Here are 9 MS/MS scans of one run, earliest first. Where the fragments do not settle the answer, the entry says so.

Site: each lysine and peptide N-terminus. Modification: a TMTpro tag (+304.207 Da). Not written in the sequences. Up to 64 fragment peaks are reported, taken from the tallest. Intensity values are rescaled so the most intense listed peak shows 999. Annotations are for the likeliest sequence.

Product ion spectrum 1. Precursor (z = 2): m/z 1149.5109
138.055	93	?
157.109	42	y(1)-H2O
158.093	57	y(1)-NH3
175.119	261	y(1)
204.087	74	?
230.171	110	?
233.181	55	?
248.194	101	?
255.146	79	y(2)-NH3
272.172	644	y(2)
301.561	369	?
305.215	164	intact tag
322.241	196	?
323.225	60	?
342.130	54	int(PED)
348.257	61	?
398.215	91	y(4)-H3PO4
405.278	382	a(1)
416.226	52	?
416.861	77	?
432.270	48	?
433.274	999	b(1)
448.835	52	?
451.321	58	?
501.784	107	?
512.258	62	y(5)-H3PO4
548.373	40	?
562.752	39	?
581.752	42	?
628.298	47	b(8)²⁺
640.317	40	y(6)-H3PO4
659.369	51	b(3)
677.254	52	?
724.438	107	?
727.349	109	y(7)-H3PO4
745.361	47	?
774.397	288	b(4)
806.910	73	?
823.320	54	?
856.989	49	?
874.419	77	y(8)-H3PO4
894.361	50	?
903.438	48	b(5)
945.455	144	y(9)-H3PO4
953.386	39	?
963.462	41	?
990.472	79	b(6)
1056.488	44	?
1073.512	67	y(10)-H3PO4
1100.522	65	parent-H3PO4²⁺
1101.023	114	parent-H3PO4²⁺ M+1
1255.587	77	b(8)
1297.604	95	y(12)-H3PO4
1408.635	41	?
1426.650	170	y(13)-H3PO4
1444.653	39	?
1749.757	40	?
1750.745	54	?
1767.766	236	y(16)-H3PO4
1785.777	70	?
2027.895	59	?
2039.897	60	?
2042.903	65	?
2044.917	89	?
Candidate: QPEDESHQAFSQNGS(+79.97)PR
P(correct): 0.99
Order not fixed by the main ion series: P2-E3, H7-Q8, A9-S15

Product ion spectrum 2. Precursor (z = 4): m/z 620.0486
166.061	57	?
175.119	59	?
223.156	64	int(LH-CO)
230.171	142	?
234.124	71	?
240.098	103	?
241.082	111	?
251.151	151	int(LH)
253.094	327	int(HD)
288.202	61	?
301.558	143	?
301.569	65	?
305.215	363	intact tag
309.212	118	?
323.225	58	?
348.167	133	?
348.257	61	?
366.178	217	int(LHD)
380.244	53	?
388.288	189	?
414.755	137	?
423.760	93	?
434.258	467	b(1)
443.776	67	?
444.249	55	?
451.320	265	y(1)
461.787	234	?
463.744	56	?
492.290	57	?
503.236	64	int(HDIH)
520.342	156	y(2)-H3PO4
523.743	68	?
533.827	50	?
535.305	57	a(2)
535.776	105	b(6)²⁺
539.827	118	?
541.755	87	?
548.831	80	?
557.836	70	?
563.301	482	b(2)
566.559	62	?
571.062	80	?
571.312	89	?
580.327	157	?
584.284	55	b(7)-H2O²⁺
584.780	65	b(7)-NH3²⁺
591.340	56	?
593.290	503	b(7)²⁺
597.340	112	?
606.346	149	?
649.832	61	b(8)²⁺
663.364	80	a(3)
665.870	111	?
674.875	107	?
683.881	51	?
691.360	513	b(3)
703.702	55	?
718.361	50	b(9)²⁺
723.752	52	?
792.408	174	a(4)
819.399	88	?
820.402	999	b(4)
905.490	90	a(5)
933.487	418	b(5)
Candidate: EEQELHDIHS(+79.97)TRS(+79.97)K
P(correct): 0.55
Also possible: EEQELHDIHST(+79.97)RS(+79.97)K (0.40)
Too few site-determining ions to place the modification firmly.

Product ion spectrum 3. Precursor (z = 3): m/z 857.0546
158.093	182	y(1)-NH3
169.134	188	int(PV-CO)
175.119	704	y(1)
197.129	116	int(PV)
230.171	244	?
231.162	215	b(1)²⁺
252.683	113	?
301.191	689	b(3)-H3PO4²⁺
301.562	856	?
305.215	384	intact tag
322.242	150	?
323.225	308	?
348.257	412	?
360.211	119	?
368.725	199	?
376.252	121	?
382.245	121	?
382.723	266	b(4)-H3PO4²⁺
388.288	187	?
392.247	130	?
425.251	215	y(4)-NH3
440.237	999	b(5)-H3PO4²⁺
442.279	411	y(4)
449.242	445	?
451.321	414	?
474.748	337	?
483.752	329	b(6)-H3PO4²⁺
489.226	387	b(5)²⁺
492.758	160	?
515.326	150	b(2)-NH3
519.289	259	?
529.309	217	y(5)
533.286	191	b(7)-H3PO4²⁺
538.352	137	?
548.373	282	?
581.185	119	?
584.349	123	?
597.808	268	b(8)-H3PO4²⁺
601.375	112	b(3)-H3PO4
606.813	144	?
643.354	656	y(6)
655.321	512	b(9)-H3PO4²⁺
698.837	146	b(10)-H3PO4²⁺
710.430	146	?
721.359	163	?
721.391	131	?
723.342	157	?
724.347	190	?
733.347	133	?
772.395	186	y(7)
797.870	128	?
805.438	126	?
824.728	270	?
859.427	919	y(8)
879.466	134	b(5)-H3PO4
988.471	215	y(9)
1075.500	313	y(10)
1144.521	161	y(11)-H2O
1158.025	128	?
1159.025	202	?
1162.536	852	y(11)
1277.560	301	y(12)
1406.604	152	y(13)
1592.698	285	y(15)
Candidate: RAS(+79.97)YDSVEDSSESENSPVAR
P(correct): 0.99
Order not fixed by the main ion series: A2-D5, S6-V7, P17-A19

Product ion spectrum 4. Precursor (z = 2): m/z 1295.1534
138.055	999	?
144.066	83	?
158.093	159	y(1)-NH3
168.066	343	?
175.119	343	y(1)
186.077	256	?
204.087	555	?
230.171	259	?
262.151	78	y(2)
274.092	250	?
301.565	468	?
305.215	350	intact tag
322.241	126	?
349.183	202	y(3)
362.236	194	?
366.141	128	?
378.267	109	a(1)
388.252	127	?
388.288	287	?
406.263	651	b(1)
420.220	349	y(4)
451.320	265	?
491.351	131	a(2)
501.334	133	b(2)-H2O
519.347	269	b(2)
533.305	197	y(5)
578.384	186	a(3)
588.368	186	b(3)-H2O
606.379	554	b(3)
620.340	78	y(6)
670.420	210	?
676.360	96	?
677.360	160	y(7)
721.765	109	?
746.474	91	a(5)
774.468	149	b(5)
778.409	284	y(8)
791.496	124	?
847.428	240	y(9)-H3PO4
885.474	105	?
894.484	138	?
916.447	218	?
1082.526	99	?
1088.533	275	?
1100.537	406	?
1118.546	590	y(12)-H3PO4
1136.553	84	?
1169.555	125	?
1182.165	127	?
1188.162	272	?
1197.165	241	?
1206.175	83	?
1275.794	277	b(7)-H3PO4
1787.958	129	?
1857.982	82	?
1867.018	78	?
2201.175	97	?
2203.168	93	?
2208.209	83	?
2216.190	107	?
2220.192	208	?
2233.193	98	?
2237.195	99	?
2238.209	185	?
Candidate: TLSPAKS(+79.97)PSSS(+79.97)TGSIASSR
P(correct): 0.85
Also possible: TLSPAKS(+79.97)PSS(+79.97)STGSIASSR (0.05)
Too few site-determining ions to place the modification firmly.
Order not fixed by the main ion series: P4-A5, K6-S11

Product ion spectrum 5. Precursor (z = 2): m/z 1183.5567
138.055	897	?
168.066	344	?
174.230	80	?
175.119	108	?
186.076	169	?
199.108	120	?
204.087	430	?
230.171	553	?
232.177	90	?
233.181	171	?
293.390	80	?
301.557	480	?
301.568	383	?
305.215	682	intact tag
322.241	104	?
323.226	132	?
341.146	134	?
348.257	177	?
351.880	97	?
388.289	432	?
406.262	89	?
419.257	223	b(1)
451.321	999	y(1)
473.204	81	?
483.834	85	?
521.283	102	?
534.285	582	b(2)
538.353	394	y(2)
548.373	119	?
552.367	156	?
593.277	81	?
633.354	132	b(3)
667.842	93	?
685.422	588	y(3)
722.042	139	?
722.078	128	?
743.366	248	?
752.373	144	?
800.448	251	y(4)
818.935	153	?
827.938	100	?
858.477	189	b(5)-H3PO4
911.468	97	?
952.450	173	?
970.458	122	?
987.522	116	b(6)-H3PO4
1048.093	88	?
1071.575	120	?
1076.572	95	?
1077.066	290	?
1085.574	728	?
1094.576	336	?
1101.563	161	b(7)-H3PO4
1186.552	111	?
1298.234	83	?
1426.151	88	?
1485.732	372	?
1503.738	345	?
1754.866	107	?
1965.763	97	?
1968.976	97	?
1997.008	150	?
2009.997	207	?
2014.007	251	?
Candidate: NDVS(+79.97)RENST(+79.97)VDFSK
P(correct): 0.50
Also possible: NDVS(+79.97)RENS(+79.97)TVDFSK (0.45)
Too few site-determining ions to place the modification firmly.

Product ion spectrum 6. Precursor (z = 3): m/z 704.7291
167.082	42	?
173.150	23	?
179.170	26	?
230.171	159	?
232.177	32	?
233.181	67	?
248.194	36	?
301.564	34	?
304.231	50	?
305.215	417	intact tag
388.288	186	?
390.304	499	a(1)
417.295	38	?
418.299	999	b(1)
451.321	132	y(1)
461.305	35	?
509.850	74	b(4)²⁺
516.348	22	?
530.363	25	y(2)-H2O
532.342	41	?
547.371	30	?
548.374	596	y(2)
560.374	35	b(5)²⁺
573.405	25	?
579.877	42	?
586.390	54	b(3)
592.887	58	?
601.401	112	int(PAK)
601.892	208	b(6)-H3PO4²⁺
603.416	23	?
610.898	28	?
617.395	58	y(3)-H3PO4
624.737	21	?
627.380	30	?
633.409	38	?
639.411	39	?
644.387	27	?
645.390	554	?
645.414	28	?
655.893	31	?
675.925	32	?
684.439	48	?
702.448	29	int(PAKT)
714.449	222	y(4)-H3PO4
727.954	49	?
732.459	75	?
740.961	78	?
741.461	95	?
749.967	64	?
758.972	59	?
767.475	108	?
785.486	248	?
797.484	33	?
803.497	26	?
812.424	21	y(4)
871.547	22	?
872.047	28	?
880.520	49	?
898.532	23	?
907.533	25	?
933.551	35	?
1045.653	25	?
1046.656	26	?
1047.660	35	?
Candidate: IPAKTT(+79.97)PS(+79.97)PK
P(correct): 0.95
Order not fixed by the main ion series: P2-A3, P7-S8

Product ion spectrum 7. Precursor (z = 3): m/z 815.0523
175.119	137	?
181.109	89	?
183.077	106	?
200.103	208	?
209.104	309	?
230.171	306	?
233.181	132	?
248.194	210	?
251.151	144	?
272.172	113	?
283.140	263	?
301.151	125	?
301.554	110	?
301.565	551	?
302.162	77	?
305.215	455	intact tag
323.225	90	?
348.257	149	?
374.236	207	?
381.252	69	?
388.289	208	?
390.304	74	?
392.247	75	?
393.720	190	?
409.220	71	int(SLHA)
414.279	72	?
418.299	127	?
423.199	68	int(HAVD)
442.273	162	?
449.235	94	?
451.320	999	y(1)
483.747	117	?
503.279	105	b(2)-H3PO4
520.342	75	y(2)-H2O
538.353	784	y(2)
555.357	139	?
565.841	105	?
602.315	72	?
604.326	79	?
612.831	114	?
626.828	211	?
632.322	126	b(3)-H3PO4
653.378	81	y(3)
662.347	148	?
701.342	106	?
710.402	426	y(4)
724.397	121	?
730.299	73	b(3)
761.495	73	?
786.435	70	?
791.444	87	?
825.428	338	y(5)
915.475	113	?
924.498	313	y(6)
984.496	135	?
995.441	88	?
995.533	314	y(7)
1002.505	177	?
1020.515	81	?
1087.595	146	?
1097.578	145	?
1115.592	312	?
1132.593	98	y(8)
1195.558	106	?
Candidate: S(+79.97)EES(+79.97)LTSLHAVDGDSK
P(correct): 0.45
Also possible: S(+79.97)EESLT(+79.97)SLHAVDGDSK (0.25); S(+79.97)EESLTS(+79.97)LHAVDGDSK (0.25)
Too few site-determining ions to place the modification firmly.

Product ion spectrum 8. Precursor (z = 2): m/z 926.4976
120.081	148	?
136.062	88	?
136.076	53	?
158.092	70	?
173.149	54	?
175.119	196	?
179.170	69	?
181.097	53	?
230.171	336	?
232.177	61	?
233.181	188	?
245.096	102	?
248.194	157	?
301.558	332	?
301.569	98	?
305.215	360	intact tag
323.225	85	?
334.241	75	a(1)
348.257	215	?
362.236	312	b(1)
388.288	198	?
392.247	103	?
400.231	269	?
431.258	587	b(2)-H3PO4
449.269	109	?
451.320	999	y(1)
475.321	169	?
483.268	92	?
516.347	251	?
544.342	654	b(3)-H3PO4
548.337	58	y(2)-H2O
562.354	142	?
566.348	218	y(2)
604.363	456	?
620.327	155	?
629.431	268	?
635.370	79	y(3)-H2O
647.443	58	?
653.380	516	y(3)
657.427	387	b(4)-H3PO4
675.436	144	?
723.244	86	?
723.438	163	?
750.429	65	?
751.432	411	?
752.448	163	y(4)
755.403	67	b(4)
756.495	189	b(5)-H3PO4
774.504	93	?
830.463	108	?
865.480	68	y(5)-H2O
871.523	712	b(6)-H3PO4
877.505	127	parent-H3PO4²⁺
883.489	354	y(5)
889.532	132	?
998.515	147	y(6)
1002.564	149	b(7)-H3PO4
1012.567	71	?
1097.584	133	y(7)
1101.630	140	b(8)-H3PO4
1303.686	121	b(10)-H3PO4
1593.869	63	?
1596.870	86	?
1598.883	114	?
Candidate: GS(+79.97)LIVDMVSDK
P(correct): 0.99
Order not fixed by the main ion series: S2-I4

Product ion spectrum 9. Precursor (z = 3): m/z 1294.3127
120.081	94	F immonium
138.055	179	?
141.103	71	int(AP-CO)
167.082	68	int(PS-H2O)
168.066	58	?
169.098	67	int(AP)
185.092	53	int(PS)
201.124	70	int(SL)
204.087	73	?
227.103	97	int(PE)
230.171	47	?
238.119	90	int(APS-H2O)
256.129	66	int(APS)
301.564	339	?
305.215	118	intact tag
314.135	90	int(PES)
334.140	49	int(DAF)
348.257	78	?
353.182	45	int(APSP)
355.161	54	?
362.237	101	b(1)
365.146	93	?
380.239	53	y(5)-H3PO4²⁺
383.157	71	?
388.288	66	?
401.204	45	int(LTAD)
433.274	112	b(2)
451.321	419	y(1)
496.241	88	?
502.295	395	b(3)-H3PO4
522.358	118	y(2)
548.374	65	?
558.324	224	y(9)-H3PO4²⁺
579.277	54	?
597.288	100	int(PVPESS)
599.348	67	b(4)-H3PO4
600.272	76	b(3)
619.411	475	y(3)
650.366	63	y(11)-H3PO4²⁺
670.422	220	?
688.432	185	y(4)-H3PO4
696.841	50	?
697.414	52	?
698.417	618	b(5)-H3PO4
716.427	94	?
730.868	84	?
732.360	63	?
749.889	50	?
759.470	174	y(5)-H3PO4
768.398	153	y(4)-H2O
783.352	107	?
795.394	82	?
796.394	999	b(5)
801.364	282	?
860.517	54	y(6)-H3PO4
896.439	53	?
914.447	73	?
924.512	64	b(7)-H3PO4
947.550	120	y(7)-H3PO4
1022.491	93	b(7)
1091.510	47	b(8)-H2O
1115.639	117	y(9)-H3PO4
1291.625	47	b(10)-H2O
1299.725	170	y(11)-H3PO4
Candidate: GAS(+79.97)PVPESSLTADLLSVDAFAAPSPASTAS(+79.97)PAK
P(correct): 0.90
Order not fixed by the main ion series: P4-V5, P6-E7, S8-S30

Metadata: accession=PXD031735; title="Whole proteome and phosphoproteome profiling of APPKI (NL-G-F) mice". Sample species: Mus musculus. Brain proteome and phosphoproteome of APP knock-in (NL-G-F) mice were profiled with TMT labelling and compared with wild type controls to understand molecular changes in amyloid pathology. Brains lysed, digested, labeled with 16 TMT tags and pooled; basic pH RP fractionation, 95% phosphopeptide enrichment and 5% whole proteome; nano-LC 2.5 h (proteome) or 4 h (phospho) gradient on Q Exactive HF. Cleaved with trypsin. Fragmentation by HCD; spectra measured on Q Exactive HF.